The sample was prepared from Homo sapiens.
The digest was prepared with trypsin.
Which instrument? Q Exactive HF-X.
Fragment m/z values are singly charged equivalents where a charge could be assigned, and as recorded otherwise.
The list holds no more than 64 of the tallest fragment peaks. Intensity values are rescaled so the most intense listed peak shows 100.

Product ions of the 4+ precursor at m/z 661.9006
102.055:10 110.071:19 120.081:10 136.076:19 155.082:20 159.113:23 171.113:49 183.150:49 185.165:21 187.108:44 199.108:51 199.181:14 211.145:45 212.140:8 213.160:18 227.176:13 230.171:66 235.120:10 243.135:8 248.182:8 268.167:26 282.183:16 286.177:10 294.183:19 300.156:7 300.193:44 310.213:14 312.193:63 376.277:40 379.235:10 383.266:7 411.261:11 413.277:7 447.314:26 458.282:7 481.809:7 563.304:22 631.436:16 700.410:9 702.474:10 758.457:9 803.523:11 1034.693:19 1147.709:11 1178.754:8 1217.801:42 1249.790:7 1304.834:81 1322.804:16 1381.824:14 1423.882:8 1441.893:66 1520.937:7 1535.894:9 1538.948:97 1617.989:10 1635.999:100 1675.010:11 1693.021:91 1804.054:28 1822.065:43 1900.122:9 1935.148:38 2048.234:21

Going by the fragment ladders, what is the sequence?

Since the precursor at m/z 661.9006 has charge 4+, its neutral mass is 2643.573 Da.

y ions: C-terminus first, starting mass water plus a proton (19.018):
y1 376.277: +357.259 = K(+229.16)
y2 447.314: +71.037 = A
y4 631.436: +184.122 = a gap, perhaps A + L/I
y5 702.474: +71.038 = A
y6 803.523: +101.049 = T
y8 1217.801: +414.278 = a gap, perhaps G + K(+229.16)
y9 1304.834: +87.033 = S
y10 1441.893: +137.059 = H
y11 1538.948: +97.055 = P
y12 1635.999: +97.051 = P
y13 1693.021: +57.022 = G
y14 1822.065: +129.044 = E
y15 1935.148: +113.083 = L/I
y16 2048.234: +113.086 = L/I
Step from the final y ion to the whole peptide (MH+): 596.35 = an unread stretch

Series: b; read from: N-terminus; start: a proton (1.007):
b2 199.108: +198.101 = a gap, perhaps P + T
b3 312.193: +113.085 = L/I
b4 411.261: +99.068 = V

Between the cleavages of b 411.261 and y 2048.234, by the precursor mass: 186.09 = a gap, perhaps W, or S + V

Partial sequence: {198.101}LV{186.09}LLEGPPHS{414.278}TA{184.122}AK[+229.1629]. L is written for L/I.

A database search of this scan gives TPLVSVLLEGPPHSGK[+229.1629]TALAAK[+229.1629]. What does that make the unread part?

- TP: calculated 198.100, observed 198.101
- SV: calculated 186.100, observed 186.09
- GK[+229.1629]: calculated 414.279, observed 414.278
- LA: calculated 184.121, observed 184.122
Calculated mass 2643.573 Da; observed 2643.573 Da.

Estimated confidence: almost certain, 99%
Peak annotations:
102.06 → Imm-E
110.07 → Imm-H
155.08 → internal GP
159.11 → internal VS-CO
171.11 → a2
183.15 → internal PL-CO
185.17 → internal LV-CO
187.11 → internal VS
199.11 → b2
199.18 → internal LL-CO
211.15 → internal PL
213.16 → internal LV
227.18 → internal LL
230.17 → tag ion
235.12 → internal PH
243.14 → internal LE
268.17 → internal VSV-H2O
282.18 → internal LVS-H2O
286.18 → internal VSV
294.18 → b3-H2O
300.16 → internal LEG
300.19 → internal LVS
310.21 → internal PLV
312.19 → b3
376.28 → y1
383.27 → a4
411.26 → b4
413.28 → internal SVLL
447.31 → y2
631.44 → y4
702.47 → y5
803.52 → y6
1217.80 → y8
1304.83 → y9
1322.80 → precursor 2+
1423.88 → y10-H2O
1441.89 → y10
1520.94 → y11-H2O
1538.95 → y11
1617.99 → y12-H2O
1636.00 → y12
1675.01 → y13-H2O
1693.02 → y13
1804.05 → y14-H2O
1822.07 → y14
1935.15 → y15
2048.23 → y16